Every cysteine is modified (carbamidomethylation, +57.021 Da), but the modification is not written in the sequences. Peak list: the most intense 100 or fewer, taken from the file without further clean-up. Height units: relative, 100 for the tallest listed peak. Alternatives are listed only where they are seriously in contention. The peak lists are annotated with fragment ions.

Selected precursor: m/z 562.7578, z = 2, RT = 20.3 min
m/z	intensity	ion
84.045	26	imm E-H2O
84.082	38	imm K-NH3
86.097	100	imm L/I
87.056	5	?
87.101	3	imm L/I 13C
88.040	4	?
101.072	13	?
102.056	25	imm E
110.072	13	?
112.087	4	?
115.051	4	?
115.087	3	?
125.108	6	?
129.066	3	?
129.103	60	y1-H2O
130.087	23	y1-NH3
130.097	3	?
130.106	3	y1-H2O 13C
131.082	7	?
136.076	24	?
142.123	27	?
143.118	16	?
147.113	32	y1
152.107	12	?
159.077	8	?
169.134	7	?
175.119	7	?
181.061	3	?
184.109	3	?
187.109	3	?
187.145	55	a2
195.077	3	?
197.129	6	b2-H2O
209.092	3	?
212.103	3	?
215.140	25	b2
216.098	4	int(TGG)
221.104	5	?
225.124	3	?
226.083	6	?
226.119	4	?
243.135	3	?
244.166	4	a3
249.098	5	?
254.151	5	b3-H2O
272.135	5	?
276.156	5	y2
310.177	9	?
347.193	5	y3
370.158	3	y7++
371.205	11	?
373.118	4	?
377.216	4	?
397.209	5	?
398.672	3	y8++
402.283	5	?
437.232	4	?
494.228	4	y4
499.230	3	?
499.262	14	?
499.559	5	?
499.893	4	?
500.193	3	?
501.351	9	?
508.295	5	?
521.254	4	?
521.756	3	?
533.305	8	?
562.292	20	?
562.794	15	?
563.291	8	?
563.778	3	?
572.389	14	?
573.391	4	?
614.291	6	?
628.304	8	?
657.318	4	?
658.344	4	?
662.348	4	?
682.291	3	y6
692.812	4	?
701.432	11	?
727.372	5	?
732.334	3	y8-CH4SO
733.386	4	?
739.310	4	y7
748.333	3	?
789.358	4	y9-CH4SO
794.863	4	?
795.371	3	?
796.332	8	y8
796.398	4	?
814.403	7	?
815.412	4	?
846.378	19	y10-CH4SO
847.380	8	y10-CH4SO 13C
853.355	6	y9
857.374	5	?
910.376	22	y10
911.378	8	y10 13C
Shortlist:
1. LTGGGGGMM(+15.99)AEK - 0.90
2. LTGGGGGM(+15.99)MAEK - 0.05
The fragments leave the site open.
Elemental formula: C44H77N13O17S2
Theoretical neutral mass: 1123.5002 Da
Mass error: +0.8 ppm
Bonds covered: 9 of 11
Protein: Signal recognition particle subunit SRP68 (SRP68, A0A671YGS2)
Position in protein: 233-244
Taxon: Sparus aurata
Measured neutral mass: 1123.501 Da
Residues the ladder does not order: L1-T2, G7-M8

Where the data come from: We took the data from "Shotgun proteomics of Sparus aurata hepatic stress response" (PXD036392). The specimen is from Sparus aurata. Sample conditions: material: liver; trial: net handling; time: 45 days. Digestion enzyme: trypsin. Instrument = Q Exactive.